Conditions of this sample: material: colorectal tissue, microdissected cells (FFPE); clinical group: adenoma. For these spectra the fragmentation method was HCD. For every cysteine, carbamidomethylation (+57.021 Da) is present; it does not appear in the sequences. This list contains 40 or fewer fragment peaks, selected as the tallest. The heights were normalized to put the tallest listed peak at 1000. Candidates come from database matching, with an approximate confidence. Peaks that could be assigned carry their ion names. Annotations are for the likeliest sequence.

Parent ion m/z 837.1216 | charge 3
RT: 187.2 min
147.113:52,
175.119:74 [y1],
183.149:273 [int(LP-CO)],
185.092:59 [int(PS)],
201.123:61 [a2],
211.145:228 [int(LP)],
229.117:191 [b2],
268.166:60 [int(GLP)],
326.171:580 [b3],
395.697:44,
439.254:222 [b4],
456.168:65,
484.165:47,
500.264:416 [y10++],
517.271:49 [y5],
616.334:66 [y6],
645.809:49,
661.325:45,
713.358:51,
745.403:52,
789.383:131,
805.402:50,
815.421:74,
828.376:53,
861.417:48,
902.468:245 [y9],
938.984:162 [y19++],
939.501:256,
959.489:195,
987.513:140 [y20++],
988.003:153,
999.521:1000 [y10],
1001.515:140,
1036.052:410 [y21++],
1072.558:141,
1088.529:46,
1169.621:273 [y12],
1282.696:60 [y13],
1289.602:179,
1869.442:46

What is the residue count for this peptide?
A total of 25 residues.

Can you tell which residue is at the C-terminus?
R = arginine.

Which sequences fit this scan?
DLPLPPPPSANQIGLPSAQVAAAER [99%]

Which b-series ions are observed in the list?
b2, b3 and b4.